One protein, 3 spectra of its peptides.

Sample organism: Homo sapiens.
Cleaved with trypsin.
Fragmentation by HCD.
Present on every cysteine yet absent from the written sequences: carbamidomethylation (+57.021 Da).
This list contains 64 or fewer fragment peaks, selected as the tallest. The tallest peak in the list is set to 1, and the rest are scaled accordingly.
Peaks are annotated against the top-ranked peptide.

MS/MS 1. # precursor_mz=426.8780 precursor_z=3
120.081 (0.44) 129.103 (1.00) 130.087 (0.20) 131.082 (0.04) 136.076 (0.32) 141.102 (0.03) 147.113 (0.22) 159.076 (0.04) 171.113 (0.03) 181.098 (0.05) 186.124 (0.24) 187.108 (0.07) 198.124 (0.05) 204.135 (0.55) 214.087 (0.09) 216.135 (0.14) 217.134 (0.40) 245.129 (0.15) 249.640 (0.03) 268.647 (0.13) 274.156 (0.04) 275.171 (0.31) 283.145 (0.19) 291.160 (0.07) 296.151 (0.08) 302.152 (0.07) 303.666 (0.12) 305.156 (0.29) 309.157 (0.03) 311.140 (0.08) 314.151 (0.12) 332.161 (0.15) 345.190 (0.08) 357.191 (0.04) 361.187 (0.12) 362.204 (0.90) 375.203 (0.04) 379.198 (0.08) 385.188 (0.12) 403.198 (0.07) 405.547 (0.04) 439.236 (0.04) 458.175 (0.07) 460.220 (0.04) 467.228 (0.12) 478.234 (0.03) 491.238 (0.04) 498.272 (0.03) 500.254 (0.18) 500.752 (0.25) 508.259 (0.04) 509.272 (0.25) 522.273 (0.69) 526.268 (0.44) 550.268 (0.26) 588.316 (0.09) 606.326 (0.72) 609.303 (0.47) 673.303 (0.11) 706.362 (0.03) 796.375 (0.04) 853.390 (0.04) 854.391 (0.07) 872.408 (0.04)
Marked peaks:
147.113  y1 +K
204.135  y2 +G
275.171  y3 +A
362.204  y4 +S
509.272  y5 +F
606.326  y6 +P
303.666  y6++
216.135  b2 +SK
379.198  b3 +Y
526.268  b4 +F
673.303  b5 +M[Oxidation]
129.103  y1-H2O
130.087  y1-NH3
186.124  y2-H2O
187.108  y2-NH3
588.316  y6-H2O
198.124  b2-H2O
361.187  b3-H2O
181.098  b3-H2O++
508.259  b4-H2O
609.303  b5-CH4SO
706.362  b6-CH4SO
498.272  a4
405.547  precursor-CH4SO+++
131.082  internal SA-CO
159.076  internal SA
217.134  internal PF-CO
245.129  internal PF
283.145  internal YF-CO
311.140  internal YF
314.151  internal PFS-H2O
332.161  internal PFS
403.198  internal PFSA
439.236  internal KYF
458.175  internal YFM[Oxidation]
460.220  internal PFSAG
120.081  imm(F)
136.076  imm(Y)
Possible sequences: {"SKYFM[Oxidation]PFSAGK": "near certain, 99%"}

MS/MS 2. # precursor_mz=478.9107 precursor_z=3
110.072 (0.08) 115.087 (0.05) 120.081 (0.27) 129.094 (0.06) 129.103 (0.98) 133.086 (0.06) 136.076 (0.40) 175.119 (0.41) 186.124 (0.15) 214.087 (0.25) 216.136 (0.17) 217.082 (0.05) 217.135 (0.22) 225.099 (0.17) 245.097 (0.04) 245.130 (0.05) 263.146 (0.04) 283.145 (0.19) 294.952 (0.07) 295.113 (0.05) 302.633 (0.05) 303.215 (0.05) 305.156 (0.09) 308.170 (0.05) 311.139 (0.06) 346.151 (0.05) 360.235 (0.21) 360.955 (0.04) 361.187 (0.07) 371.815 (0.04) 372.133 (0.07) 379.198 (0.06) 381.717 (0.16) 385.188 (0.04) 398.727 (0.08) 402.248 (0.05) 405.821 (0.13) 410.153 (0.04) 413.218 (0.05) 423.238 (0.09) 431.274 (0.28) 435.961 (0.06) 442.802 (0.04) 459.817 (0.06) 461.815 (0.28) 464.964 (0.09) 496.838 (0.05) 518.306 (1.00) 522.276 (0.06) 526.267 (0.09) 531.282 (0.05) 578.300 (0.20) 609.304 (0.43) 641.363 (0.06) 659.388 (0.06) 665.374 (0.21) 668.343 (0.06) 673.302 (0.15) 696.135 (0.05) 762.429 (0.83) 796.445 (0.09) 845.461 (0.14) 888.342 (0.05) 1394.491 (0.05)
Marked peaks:
175.119  y1 +R
303.215  y2 +K
360.235  y3 +G
431.274  y4 +A
518.306  y5 +S
665.374  y6 +F
762.429  y7 +P
381.717  y7++
216.136  b2 +SK
379.198  b3 +Y
526.267  b4 +F
673.302  b5 +M[Oxidation]
845.461  y8-CH4SO
361.187  b3-H2O
609.304  b5-CH4SO
186.124  internal GK
217.135  internal PF-CO
245.097  internal M[Oxidation]P
245.130  internal PF
283.145  internal YF-CO
295.113  internal FM[Oxidation]
311.139  internal YF
120.081  imm(F)
136.076  imm(Y)
Possible sequences: {"SKYFM[Oxidation]PFSAGKR": "near certain, 99%"}

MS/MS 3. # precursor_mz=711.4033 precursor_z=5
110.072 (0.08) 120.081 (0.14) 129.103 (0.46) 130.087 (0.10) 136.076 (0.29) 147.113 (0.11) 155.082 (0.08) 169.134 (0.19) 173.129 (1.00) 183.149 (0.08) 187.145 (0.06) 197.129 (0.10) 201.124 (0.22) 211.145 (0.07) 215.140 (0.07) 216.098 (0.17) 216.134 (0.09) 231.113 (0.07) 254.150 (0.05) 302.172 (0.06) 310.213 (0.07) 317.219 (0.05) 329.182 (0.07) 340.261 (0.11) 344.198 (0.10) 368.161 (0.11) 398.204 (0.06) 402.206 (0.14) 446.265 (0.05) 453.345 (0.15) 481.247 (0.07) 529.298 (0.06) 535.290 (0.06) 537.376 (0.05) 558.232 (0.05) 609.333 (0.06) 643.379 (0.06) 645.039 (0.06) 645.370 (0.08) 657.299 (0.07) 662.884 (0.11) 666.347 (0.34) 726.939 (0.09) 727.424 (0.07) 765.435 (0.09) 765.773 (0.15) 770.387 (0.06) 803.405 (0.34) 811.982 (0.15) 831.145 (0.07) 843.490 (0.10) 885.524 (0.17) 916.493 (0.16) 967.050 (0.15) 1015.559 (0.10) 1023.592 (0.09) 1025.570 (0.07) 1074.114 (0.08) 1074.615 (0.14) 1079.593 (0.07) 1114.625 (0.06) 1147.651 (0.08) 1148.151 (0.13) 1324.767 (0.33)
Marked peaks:
147.113  y1 +K
317.219  y3 +AV
446.265  y4 +E
609.333  y5 +Y
666.347  y6 +G
803.405  y7 +H
402.206  y7++
916.493  y8 +L
1015.559  y9 +V
1114.625  y10 +V
1324.767  y12 +PI
662.884  y12++
726.939  y13++ +K
811.982  y15++ +GL
885.524  y16++ +F
967.050  y17++ +Y
645.039  y17+++
1023.592  y18++ +L
1074.114  y19++ +T
1147.651  y20++ +F
765.435  y20+++
201.124  b2 +SL
302.172  b3 +T
529.298  b5 +NL
843.490  b8 +SKV
1079.593  b29+++
129.103  y1-H2O
130.087  y1-NH3
398.204  b4-H2O
173.129  a2
155.082  internal GP
169.134  internal PV-CO
183.149  internal PI-CO
187.145  internal LT-CO
197.129  internal PV
211.145  internal PI
215.140  internal LT
216.098  internal TN
216.134  internal SK
254.150  internal GPV
310.213  internal PIV
329.182  internal LTN
344.198  internal PVF
368.161  internal YFG
481.247  internal LYFG
110.072  imm(H)
120.081  imm(F)
136.076  imm(Y)
645.370  y17+++ isotope
765.773  y20+++ isotope
1074.615  y19++ isotope
1148.151  y20++ isotope
Possible sequences: {"SLTNLSKVYGPVFTLYFGLKPIVVLHGYEAVK": "near certain, 99%"}

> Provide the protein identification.
Cytochrome P450 2C9 (CYP2C9, P11712).

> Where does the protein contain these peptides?
SLTNLSKVYGPVFTLYFGLKPIVVLHGYEAVK (53-84), SKYFMPFSAGK (422-432), SKYFMPFSAGKR (422-433).

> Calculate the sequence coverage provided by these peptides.
9% of the sequence (44 out of 490 residues).